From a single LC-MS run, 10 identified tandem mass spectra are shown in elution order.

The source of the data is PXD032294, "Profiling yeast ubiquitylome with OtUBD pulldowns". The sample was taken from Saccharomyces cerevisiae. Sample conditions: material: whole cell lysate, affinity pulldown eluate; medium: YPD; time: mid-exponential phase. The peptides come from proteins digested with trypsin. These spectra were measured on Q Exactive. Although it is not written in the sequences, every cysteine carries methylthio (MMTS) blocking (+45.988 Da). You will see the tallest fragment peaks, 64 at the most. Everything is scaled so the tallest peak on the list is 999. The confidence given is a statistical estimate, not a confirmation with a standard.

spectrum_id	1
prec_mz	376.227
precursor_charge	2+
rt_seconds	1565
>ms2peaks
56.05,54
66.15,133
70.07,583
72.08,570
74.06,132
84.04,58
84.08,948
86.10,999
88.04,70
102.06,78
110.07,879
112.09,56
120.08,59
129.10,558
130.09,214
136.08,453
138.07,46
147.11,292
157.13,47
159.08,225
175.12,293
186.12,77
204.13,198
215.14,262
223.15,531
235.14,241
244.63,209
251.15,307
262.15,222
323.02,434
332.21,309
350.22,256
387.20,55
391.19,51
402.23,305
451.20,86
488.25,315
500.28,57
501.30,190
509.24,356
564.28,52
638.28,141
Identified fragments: L/I immonium 86.10, K-17 immonium 84.08, H immonium 110.07, P immonium 70.07, V immonium 72.08, y1-18 129.10, a2 223.15, b3-18 332.21, b2 251.15, y4 402.23, y1 147.11, b3 350.22, internal-TG 159.08, y1-17 130.09, y2 204.13, y5 501.30, T immonium 74.06, y2-18 186.12
Candidates, best first:
1) HIVPTGK - probable, 90%

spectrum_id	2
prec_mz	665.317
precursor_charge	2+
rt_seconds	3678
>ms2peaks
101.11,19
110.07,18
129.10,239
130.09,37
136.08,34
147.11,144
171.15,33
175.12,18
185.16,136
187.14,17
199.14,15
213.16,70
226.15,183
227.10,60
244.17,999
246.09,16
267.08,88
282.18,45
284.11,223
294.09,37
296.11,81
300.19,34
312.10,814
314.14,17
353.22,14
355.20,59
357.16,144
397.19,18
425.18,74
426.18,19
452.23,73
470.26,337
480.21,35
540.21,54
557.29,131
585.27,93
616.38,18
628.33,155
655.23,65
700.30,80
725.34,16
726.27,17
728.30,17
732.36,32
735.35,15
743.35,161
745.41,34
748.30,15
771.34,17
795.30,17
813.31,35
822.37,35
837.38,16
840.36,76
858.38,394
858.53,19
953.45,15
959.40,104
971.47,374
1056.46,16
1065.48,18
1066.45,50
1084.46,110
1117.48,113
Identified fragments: y1-18 129.10, y1 147.11, a2 185.16, y10 1117.48, y8 959.40, y2 296.11, b2 213.16, b3-18 282.18, y1-17 130.09, y8^2 480.21, b3 300.19, K immonium 101.11, H immonium 110.07, y6 748.30, b4-18 353.22
Candidates, best first:
1) VLSAPNHTVDCK - probable, 90%

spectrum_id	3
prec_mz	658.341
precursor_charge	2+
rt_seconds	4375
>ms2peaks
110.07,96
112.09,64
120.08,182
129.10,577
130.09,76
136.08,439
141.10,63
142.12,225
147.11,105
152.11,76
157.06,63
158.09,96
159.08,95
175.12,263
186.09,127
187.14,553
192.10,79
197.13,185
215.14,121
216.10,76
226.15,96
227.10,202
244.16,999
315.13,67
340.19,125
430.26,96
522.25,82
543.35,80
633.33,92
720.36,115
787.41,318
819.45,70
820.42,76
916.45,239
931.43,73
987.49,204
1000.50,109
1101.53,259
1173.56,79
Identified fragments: y2 244.16, y1-18 129.10, a2 187.14, y7 787.41, y10 1101.53, y8 916.45, y9 987.49, b2-18 197.13, internal-NA 186.09, b2 215.14, y1 147.11, internal-NA-28 158.09, y2-18 226.15, y4 430.26, y5 543.35, y1-17 130.09, internal-TN 216.10, internal-NAE 315.13
Candidates, best first:
1) LTNAEDEISVPK - secure, 99%

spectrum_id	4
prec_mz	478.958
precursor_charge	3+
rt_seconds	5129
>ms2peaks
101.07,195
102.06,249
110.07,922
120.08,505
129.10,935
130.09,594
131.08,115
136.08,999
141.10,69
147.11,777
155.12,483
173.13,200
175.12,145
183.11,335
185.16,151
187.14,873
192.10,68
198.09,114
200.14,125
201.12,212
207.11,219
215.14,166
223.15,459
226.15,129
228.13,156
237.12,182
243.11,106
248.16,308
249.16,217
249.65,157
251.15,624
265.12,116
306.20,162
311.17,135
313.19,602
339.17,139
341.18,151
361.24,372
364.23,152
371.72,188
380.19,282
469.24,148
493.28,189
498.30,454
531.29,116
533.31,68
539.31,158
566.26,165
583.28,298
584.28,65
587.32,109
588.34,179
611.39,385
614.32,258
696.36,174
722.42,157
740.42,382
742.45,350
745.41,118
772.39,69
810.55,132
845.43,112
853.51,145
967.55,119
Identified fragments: y1-18 129.10, H immonium 110.07, y3^2 187.14, y1 147.11, b2 251.15, y1-17 130.09, a2 223.15, b10^2 588.34, y7 810.55
Candidates, best first:
1) HIM(+15.99)NIAIRPILK - secure, 99%

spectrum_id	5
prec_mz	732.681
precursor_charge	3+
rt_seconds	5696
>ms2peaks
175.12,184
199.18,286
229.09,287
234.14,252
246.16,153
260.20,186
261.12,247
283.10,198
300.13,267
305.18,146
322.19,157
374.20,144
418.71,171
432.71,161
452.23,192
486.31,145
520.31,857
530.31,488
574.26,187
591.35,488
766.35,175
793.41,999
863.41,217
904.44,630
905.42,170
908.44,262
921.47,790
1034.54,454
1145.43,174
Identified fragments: y7 793.41, y4 520.31, y8 921.47, y8-17 904.44, y5 591.35, y9 1034.54, b2 229.09, b3 300.13, internal-PY 261.12, b3-17 283.10, y8-18^2 452.23, y2 260.20, b10-17 1145.43, internal-PYL 374.20
Candidates, best first:
1) NNAQFENSEQIQSDAPYLK - probable, 90%

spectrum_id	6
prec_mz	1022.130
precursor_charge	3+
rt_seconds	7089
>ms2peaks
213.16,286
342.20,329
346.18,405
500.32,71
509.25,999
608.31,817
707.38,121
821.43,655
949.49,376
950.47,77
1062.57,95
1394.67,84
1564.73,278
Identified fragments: y4 509.25, y5 608.31, y7 821.43, y3 346.18, y8 949.49, b3 342.20, b2 213.16, y14 1564.73, y6 707.38, y9 1062.57
Candidates, best first:
1) LVEVGGSGDDDNNDIGNSDELQNVVYGNR - probable, 90%

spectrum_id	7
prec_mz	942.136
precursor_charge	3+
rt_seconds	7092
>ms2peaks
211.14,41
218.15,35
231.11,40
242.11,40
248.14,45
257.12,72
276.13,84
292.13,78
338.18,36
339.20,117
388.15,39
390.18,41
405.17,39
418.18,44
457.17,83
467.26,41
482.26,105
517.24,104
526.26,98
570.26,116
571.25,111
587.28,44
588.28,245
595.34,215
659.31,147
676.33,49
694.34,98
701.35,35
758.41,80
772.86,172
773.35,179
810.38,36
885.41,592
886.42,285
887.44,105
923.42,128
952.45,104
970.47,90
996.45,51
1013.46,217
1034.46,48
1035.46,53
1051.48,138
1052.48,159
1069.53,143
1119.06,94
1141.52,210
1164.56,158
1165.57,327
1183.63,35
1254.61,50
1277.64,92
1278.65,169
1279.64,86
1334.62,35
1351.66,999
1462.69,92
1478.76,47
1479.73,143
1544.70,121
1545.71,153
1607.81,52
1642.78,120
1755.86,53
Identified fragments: y11 1351.66, y7 885.41, b6 588.28, y8 1013.46, internal-PPSTVI 595.34, y9 1141.52, y5 659.31, y12 1479.73, b11 1069.53, y13 1642.78, internal-QPI 339.20, b6-18 570.26, b6-17 571.25, internal-PPSTV 482.26, b5 517.24, b10-18 952.45, y19^2 1119.06, y12-17 1462.69, b10 970.47, internal-YQ 292.13, internal-QQ 257.12, y14 1755.86, y8-17 996.45, y10 1254.61, y11^2 676.33, b4 418.18, internal-QPIQ 467.26, a4 390.18, internal-PI 211.14, y2 338.18, y11-17 1334.62
Candidates, best first:
1) VNM(+15.99)GVAPPSTVIYQPIQQPESAYYR - secure, 99%

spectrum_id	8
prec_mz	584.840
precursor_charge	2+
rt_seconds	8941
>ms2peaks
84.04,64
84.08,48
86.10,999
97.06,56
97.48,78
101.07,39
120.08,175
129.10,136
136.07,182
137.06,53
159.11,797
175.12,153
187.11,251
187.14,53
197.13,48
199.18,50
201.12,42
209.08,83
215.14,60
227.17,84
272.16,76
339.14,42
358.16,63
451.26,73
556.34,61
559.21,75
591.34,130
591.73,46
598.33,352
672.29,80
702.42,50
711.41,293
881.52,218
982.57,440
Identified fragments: L/I immonium 86.10, a2 159.11, y8 982.57, y4 598.33, y5 711.41, b2 187.11, y7 881.52, Y immonium 136.07, F immonium 120.08, y1 175.12, internal-LI 227.17, internal-TGL 272.16, y3 451.26, internal-LI-28 199.18, internal-VT 201.12
Candidates, best first:
1) SVTGLIFYLR - secure, 99%

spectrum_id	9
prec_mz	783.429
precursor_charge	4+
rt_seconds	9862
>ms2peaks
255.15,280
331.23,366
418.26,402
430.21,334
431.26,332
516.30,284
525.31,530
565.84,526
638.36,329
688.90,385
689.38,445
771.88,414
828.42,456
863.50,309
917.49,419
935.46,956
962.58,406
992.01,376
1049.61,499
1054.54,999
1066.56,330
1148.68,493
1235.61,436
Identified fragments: y10 1054.54, y17^2 935.46, b10^2 525.31, b11-18^2 565.84, b10 1049.61, b11 1148.68, y15^2 828.42, y7 689.38, y9 917.49, y14^2 771.88, b9 962.58, y4 418.26, b13^2 688.90, y18^2 992.01, y3 331.23, b8 863.50, b10-18^2 516.30
Candidates, best first:
1) TPLNARPIVSVLDVLM(+15.99)NVQHIDEAASAIK - probable, 90%

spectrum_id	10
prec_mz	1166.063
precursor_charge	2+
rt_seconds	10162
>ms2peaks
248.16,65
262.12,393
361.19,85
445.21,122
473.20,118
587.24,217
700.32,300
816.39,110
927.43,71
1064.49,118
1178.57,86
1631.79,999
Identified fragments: y14 1631.79, internal-FN 262.12, b6 700.32, b5 587.24, a4 445.21, b4 473.20, y9 1064.49, y14^2 816.39, internal-VFN 361.19, y8 927.43, y2 248.16
Candidates, best first:
1) (-17.03)-QDVFNIPDEILHEFSTSQTK - probable, 90%